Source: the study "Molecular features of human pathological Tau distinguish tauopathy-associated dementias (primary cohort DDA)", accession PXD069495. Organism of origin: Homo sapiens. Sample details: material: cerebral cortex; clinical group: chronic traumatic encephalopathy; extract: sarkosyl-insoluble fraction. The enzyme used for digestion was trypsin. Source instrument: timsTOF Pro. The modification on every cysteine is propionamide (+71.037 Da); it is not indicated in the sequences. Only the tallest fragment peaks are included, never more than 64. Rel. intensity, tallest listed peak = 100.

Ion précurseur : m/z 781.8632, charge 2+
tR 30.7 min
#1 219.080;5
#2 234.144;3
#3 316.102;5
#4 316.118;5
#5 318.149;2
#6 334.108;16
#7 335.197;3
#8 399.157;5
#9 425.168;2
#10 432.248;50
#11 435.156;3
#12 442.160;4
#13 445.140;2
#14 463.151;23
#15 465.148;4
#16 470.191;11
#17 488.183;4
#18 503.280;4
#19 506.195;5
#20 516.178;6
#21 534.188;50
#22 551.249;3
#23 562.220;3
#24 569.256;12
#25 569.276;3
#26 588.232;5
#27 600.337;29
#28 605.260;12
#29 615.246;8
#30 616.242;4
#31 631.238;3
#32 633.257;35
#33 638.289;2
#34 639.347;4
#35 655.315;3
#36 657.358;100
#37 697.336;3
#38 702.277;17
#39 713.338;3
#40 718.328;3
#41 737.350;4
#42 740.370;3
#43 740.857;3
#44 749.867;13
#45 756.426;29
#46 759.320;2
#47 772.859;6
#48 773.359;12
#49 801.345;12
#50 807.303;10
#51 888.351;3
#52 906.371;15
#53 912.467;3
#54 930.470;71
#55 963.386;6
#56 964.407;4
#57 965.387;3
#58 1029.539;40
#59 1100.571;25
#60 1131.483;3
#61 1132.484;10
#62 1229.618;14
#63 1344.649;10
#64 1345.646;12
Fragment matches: y2 234.144 | y3 335.197 | y4 432.248 | y5 503.280 | y6 600.337 | y7 657.358 | y8 756.426 | y9 930.470 | y10 1029.539 | y11 1100.571 | y12 1229.618 | y13 1344.649 | b2 219.080 | b3 334.108 | b4 463.151 | b5 534.188 | b6 633.257 | b7 807.303 | b8 906.371 | b9 963.386 | b11 1131.483 | y7-H2O 639.347 | y9-H2O 912.467 | b3-H2O 316.102 | b4-H2O 445.140 | b5-CH4SO 470.191 | b5-H2O 516.178 | b6-CH4SO 569.256 | b6-H2O 615.246 | b8-H2O 888.351 | a4 435.156 | a5 506.195 | a6 605.260 | p-CH4SO(2+) 749.867 | p-H2O(2+) 772.859 | p-NH3(2+) 773.359 | y13 13C 1345.646
Potential peptides:
* M[Oxidation]ADEAVCVGPAPTSK (confidence 99%)
Modified residues: oxidation on M1
Molecular formula: C64H107N17O24S2
Calculated mass: 1561.7116 Da
Mass error: +0.1 ppm
Share of listed intensity explained: 85%
Bonds covered: 12 of 14
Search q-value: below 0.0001
From protein: Propionyl-CoA carboxylase alpha chain, mitochondrial (PCCA, P05165)
Protein positions: 105-119
Taxon: Homo sapiens
Measured neutral mass: 1561.712 Da
Order taken from the database: M1-A2, S14-K15